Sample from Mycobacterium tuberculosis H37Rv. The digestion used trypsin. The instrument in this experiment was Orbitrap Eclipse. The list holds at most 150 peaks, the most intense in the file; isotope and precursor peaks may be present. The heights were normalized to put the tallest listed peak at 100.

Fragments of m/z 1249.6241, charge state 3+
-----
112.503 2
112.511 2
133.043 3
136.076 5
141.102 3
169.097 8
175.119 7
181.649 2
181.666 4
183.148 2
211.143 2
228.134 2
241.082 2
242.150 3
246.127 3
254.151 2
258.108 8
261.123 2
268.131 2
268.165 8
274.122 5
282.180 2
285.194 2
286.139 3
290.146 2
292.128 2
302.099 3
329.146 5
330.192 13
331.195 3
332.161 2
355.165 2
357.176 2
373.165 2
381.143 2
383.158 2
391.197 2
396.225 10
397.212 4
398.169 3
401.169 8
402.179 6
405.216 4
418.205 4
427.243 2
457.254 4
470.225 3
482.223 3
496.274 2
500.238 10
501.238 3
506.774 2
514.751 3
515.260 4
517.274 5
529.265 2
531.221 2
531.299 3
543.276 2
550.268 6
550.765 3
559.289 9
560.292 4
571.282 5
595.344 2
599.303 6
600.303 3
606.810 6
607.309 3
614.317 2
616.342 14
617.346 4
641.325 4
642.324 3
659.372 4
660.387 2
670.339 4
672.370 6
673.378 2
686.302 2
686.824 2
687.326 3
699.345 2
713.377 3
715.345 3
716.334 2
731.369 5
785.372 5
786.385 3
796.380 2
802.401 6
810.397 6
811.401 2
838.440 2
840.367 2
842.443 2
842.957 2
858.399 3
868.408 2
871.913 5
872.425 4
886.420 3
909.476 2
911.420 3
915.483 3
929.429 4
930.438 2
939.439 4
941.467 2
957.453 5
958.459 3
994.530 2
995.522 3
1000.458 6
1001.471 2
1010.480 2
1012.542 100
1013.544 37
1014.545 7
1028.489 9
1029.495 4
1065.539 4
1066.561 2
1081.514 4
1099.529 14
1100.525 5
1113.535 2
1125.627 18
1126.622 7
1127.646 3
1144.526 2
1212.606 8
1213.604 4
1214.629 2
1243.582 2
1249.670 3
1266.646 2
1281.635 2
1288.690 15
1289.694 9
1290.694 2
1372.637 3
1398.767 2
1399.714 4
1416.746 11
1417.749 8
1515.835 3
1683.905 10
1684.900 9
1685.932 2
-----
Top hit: VN(+0.98)GEVVADTAAALC(+57.02)LQEASYPAVQYIPLADVVQDR, 0.95
Modifications: deamidation on N2 and carbamidomethylation on C14
Monoisotopic mass: 3745.8509 Da
Precursor mass error: -0.1 ppm
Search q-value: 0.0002
Protein match: Conserved protein (Rv0140, P96817)
Position in protein: 28-62
Matched peaks:
175.119,y1
290.146,y2
418.205,y3
517.274,y4
616.342,y5
731.369,y6
802.401,y7
915.483,y8
1012.542,y9
506.774,y9++
1125.627,y10
1288.690,y11
1416.746,y12
1683.905,y15
401.169,b4
500.238,b5
599.303,b6
670.339,b7
785.372,b8
886.420,b9
957.453,b10
1028.489,b11
1099.529,b12
1212.606,b13
1372.637,b14
994.530,y9-H2O
995.522,y9-NH3
1399.714,y12-NH3
383.158,b4-H2O
482.223,b5-H2O
868.408,b9-H2O
939.439,b10-H2O
1010.480,b11-H2O
1081.514,b12-H2O
141.102,int(PA-CO)
169.097,int(PA)
183.148,int(IP-CO)
211.143,int(IP)
228.134,int(VQ)
242.150,int(LQ)
246.127,int(LC(+57.02)-CO)
258.108,int(QE)
261.123,int(YP)
268.131,int(GEV-H2O)
268.165,int(PAV)
274.122,int(LC(+57.02))
282.180,int(PLA)
286.139,int(GEV)
292.128,int(QY)
302.099,int(N(+0.98)GE)
329.146,int(QEA)
332.161,int(YPA)
391.197,int(VQY)
396.225,int(PAVQ)
402.179,int(C(+57.02)LQ)
405.216,int(QYI)
496.274,int(PLADV)
531.221,int(C(+57.02)LQE)
559.289,int(PAVQY)
595.344,int(PLADVV)
672.370,int(PAVQYI)
133.043,imm(C(cam))
136.076,imm(Y)
501.238,b5 isotope
560.292,int(PAVQY) isotope
600.303,b6 isotope
617.346,y5 isotope
673.378,int(PAVQYI) isotope
958.459,b10 isotope
1013.544,y9 isotope
1014.545,y9 2nd isotope
1029.495,b11 isotope
1100.525,b12 isotope
1126.622,y10 isotope
1213.604,b13 isotope
1289.694,y11 isotope
1290.694,y11 2nd isotope
1417.749,y12 isotope
1684.900,y15 isotope